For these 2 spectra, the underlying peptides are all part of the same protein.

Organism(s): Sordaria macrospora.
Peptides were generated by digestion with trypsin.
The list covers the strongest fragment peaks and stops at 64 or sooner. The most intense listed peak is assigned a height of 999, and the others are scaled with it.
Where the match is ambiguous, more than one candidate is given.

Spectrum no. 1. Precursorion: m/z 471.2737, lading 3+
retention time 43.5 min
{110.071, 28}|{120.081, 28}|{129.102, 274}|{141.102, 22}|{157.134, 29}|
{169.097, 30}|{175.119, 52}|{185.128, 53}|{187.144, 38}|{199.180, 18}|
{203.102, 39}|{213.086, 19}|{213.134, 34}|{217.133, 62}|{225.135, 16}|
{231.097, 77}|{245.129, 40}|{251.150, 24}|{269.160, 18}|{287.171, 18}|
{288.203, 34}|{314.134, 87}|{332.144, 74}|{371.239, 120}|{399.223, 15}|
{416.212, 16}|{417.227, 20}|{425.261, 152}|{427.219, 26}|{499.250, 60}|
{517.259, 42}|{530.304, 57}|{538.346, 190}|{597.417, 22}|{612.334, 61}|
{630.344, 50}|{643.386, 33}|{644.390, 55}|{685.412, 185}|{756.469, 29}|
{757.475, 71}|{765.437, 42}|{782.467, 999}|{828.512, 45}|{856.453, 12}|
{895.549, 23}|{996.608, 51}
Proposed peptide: GKTETIPFLHLR [99%]
Peaks accounted for: 782.467: y6 | 538.346: y4 | 685.412: y5 | 425.261: y3 | 314.134: internal-TET-H2O | 231.097: internal-TE | 332.144: internal-TET | 217.133: internal-PF-CO | 612.334: b6-H2O | 499.250: b5-H2O | 175.119: y1 | 996.608: y8 | 630.344: b6 | 517.259: b5 | 765.437: y6-NH3 | 245.129: internal-PF | 203.102: internal-TE-CO | 213.134: y3²⁺ | 288.203: y2 | 169.097: b2-NH3 | 120.081: F immonium | 110.071: H immonium | 251.150: internal-LH | 895.549: y7 | 213.086: internal-TE-H2O | 269.160: b3-H2O | 287.171: b3 | 416.212: b4 | 856.453: b8-H2O

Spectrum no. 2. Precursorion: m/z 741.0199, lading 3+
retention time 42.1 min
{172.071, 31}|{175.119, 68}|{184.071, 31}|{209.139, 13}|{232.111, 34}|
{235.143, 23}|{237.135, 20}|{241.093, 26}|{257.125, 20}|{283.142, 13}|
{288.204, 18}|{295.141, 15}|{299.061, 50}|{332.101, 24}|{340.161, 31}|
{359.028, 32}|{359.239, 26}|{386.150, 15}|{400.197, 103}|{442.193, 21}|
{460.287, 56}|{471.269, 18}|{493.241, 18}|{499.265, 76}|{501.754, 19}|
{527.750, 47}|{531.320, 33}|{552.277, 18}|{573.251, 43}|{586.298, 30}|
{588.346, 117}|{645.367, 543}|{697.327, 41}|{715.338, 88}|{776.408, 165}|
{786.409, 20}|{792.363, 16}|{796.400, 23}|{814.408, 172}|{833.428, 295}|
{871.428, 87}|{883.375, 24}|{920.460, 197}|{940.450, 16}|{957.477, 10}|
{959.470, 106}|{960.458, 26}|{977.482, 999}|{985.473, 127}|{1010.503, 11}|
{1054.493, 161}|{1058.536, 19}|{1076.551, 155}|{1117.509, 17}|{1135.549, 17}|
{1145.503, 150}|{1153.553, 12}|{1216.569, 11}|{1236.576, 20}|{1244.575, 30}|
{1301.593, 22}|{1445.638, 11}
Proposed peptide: YVHVSEVGNC[+57.0215]VGSGMGGATALR [99%]
Peaks accounted for: 977.482: y11 | 645.367: y7 | 833.428: y9 | 920.460: y10 | 814.408: b7 | 776.408: y8 | 1076.551: y12 | 1145.503: b10 | 985.473: b9 | 588.346: y6 | 959.470: y11-H2O | 400.197: b3 | 715.338: b6 | 871.428: b8 | 499.265: b4 | 175.119: y1 | 460.287: y4 | 573.251: b10²⁺ | 697.327: b6-H2O | 531.320: y5 | 172.071: internal-GN | 586.298: b5 | 1244.575: b11 | 960.458: y11-NH3 | 359.239: y3 | 332.101: internal-GNC[+57.0215] | 235.143: a2 | 796.400: b7-H2O | 1301.593: b12 | 237.135: internal-VH | 1236.576: y13 | 786.409: a7 | 1058.536: y12-H2O | 471.269: a4 | 493.241: b9²⁺ | 288.204: y2 | 1117.509: a10 | 209.139: internal-VH-CO | 1445.638: b14 | 1216.569: a11 | 957.477: a9

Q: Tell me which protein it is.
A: Fatty acid synthase subunit alpha (SMACR_00841, A0A8S8ZM27).

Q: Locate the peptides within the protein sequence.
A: GKTETIPFLHLR (158-169), YVHVSEVGNCVGSGMGGATALR (762-783).

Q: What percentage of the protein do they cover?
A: They cover 34 of 1420 residues (2%).